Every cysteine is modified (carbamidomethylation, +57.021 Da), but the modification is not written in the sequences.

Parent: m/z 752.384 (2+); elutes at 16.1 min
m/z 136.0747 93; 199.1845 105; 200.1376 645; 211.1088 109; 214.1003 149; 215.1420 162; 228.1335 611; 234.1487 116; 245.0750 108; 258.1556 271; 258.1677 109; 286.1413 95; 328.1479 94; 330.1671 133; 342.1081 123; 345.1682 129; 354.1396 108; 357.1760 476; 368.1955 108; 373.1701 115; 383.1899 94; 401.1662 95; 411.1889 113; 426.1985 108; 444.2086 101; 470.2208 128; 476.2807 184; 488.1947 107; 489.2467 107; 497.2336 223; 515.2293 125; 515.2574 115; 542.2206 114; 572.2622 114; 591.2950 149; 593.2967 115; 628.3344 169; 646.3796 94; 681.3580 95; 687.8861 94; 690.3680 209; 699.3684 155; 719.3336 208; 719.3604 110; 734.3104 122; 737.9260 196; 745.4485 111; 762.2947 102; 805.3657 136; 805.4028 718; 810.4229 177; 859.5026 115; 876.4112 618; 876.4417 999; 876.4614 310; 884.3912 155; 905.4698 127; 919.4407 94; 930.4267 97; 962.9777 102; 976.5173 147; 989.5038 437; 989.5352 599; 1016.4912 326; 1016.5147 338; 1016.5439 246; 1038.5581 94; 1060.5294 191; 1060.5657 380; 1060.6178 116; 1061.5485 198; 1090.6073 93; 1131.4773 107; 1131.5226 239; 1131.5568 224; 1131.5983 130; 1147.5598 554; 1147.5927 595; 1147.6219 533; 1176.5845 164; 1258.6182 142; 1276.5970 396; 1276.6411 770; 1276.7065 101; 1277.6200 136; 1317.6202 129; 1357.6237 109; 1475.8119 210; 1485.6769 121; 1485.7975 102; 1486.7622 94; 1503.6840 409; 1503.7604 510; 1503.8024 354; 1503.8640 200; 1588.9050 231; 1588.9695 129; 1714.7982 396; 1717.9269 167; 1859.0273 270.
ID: NLESALADVDELSK
Posterior probability: 99%
Calculated monoisotopic mass: 1502.7464 Da | Precursor neutral mass: 1502.753 Da | Order not fixed by the main ion series: N1-L2, E11-L12
Interpreted peaks:
m/z 876.4417: y8
m/z 1276.6411: y12
m/z 805.4028: y7
m/z 200.1376: a2
m/z 228.1335: b2
m/z 1147.5927: y11
m/z 1503.7604: parent
m/z 357.1760: b3
m/z 989.5038: y9
m/z 1060.5657: y10
m/z 497.2336: b5-H2O
m/z 690.3680: y6
m/z 476.2807: y4
m/z 628.3344: b6
m/z 699.3684: b7
m/z 591.2950: y5
m/z 1258.6182: y12-H2O
m/z 330.1671: int(LES)
m/z 234.1487: y2
m/z 1357.6237: b13
m/z 211.1088: b2-NH3
m/z 426.1985: b4-H2O
m/z 444.2086: b4
m/z 401.1662: int(ADVD)
m/z 681.3580: b7-H2O
m/z 286.1413: int(ADV)

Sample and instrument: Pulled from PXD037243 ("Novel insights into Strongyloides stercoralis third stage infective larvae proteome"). Species sampled: Strongyloides stercoralis. Sample conditions: material: infective third-stage larvae (iL3); time: 3 days agar plate culture; extract: RapiGest SF in TEAB lysate, tryptic digest. Cleaved with trypsin. The instrument in this experiment was TripleTOF 5600.